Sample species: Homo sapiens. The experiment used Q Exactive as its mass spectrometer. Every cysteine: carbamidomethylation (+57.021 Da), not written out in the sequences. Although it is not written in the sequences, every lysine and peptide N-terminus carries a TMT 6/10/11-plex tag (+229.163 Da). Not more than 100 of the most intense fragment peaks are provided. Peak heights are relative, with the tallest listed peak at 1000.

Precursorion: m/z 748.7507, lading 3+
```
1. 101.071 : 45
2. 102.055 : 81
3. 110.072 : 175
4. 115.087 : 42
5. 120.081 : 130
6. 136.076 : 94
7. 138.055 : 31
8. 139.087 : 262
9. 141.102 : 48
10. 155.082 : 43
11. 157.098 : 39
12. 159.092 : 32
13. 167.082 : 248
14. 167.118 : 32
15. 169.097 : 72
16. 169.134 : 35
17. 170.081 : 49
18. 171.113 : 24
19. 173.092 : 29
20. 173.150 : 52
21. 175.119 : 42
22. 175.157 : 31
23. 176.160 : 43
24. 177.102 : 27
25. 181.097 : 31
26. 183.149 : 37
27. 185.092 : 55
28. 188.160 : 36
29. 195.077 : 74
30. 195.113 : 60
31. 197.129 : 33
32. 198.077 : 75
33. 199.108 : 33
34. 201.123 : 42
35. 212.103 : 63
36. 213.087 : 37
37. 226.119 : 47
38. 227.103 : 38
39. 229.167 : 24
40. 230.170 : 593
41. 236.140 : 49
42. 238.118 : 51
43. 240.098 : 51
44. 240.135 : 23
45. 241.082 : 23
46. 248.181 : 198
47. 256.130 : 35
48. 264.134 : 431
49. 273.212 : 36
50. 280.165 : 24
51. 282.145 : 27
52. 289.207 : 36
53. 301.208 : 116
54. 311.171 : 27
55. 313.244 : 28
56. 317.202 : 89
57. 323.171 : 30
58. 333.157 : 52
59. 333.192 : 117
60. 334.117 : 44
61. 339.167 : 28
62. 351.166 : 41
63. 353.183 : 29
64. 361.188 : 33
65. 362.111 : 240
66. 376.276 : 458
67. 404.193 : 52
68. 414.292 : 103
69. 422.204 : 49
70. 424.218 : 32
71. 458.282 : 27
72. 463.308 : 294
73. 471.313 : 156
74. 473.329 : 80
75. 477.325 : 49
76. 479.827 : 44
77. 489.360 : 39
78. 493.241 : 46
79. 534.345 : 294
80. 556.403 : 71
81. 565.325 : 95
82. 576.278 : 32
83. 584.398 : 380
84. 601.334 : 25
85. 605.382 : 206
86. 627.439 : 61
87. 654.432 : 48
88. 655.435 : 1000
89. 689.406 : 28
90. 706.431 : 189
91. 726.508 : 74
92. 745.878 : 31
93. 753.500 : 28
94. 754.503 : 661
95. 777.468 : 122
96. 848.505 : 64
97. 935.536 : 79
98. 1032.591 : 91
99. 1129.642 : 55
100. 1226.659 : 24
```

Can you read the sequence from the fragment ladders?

The precursor ion at m/z 748.7507 carries charge 3+, so its neutral mass is 2243.230 Da.

y series from the C-terminal end, starting value H2O + H+ (19.018):
y1 376.276: +357.258 = K(+229.16)
y2 463.308: +87.032 = S
y3 534.345: +71.037 = A
y4 605.382: +71.037 = A
y5 706.431: +101.049 = T
y6 777.468: +71.037 = A
y7 848.505: +71.037 = A
y8 935.536: +87.031 = S
y9 1032.591: +97.055 = P
y10 1129.642: +97.051 = P
Step from the last y ion to MH+: 1114.60 = a stretch that the mass alone does not identify

The b ions, taken from the N-terminus, build up from a proton (1.007):
b1 301.208: +300.201 = A with the terminal +229.16
b2 414.292: +113.084 = L/I
b3 471.313: +57.021 = G
b4 584.398: +113.085 = L/I
b5 655.435: +71.037 = A
b6 754.503: +99.068 = V

Joining the ladders at b 754.503 and y 1129.642: 361.10 = a stretch that the mass alone does not identify

Result: ALGLAV[gap 361.10]PPSAATAASK, incomplete where a mass is shown. Any L could be I.

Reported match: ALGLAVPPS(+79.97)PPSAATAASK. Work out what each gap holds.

361.10 = PPS(+79.97) (calculated 361.104)
Whole peptide: calculated 2243.233 Da, measured 2243.230.

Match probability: 99%
Peak annotations: 655.435 b5; 754.503 b6; 230.170 whole tag; 376.276 y1; 264.134 int PPS-H2O; 584.398 b4; 463.308 y2; 534.345 y3; 167.082 int PS-H2O; 362.111 int PPS(+79.97); 605.382 y4; 706.431 y5; 471.313 b3; 777.468 y6; 301.208 b1; 414.292 b2; 565.325 y10 2+; 1032.591 y9; 935.536 y8; 726.508 a6; 556.403 a4; 848.505 y7; 627.439 a5; 195.113 int PP; 185.092 int PS; 1129.642 y10; 238.118 int PSA-H2O; 155.082 int AT-H2O; 157.098 int PS-CO; 273.212 a1; 256.130 int PSA; 169.134 int VP-CO; 197.129 int VP; 424.218 int PPSAA; 167.118 int PP-CO; 745.878 y13 2+; 353.183 int PPSA; 173.092 int AT; 689.406 y5-NH3; 282.145 int PPS; 171.113 int LG